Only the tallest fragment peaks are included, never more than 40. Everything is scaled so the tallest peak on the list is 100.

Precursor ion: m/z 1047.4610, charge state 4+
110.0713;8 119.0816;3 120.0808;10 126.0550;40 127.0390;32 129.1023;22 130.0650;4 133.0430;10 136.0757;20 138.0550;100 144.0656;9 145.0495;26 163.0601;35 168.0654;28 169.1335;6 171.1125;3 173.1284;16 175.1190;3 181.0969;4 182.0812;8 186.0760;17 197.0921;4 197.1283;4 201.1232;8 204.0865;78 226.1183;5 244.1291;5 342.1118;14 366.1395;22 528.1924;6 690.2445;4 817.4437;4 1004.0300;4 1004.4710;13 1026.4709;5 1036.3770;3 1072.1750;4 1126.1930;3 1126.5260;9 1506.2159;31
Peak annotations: no ion series assigned
Best hit: unknown
Neutral mass: 4185.815 Da

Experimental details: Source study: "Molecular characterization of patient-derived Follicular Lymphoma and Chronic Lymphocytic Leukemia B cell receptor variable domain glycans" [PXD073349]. The sample material stems from Homo sapiens. The sample: material: B cell receptor immunoglobulin (gel band); isotype: IgM. Peptides were generated by digestion with trypsin. The instrument used was Orbitrap Exploris 480.